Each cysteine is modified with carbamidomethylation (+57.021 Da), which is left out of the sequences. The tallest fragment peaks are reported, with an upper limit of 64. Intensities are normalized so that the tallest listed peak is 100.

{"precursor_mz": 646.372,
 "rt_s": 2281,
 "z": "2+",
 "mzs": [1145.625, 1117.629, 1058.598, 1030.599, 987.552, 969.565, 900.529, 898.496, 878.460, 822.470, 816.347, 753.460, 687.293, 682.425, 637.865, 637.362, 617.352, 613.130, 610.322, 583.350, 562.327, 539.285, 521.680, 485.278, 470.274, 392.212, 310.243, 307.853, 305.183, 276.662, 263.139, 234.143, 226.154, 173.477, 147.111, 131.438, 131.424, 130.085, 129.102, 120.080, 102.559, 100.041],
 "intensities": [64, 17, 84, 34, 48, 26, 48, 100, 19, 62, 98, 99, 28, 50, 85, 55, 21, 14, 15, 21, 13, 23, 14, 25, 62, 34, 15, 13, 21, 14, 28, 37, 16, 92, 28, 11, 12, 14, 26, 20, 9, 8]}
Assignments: y1 at 147.111; y2 at 234.143; y3 at 305.183; y4 at 392.212; y5 at 539.285; y6 at 610.322; y8 at 822.470; b4 at 470.274; b5 at 583.350; b6 at 682.425; b7 at 753.460; b8 at 900.529; b9 at 987.552; b10 at 1058.598; b11 at 1145.625; y1-18 at 129.102; y1-17 at 130.085; y11-18 at 1117.629; b9-18 at 969.565; b9-18^2+ at 485.278; a10 at 1030.599; precursor-18^2+ at 637.362; precursor-17^2+ at 637.865; immonium F at 120.080
Proposed sequence: RVVDLVAFSASK (0.99)
Formula: C58H98N16O17; Calculated monoisotopic mass: 1290.7296 Da; Share of listed intensity explained: 65%; Bond coverage: 8 of 11

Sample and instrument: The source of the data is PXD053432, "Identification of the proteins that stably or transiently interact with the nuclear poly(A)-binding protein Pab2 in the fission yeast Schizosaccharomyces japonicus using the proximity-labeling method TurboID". The origin of the sample is Schizosaccharomyces japonicus. Experimental condition: material: vegetative cells; genotype: Pab2-TurboID fusion; treatment: bait: Pab2-TurboID proximity labeling; extract: streptavidin enrichment of biotinylated proteins. Proteolytic enzyme: trypsin. Instrument: Orbitrap Fusion (fragmentation by HCD).